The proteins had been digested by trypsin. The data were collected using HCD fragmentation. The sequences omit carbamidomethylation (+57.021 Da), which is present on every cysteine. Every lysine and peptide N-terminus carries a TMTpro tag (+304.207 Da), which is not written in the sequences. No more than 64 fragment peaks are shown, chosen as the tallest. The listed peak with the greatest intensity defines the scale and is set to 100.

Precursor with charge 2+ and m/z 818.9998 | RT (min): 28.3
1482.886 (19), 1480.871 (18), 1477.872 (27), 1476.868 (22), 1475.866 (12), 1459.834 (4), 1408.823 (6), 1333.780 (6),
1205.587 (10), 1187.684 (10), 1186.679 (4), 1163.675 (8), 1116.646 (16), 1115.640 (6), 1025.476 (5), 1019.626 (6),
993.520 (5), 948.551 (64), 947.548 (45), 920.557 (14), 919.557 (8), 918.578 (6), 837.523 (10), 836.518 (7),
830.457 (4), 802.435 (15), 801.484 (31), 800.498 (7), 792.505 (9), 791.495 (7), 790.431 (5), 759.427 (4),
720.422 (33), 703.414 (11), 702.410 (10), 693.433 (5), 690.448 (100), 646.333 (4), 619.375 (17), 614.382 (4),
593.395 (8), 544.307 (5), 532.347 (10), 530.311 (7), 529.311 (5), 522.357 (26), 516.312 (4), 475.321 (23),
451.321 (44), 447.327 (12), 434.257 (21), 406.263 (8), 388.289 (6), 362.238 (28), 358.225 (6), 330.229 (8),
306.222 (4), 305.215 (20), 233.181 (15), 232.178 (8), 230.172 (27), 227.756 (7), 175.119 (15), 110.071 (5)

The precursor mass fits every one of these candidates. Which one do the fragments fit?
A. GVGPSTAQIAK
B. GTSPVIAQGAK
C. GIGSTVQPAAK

C, GIGSTVQPAAK.

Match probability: 99%
Assigned peaks:
  305.215 cleaved tag
  362.238 b1
  447.327 a2
  451.321 y1
  475.321 b2
  522.357 y2
  532.347 b3
  593.395 y3
  619.375 b4
  690.448 y4
  702.410 b5-H2O
  720.422 b5
  801.484 b6-H2O
  919.557 a7
  947.548 b7
  1115.640 b9
  1186.679 b10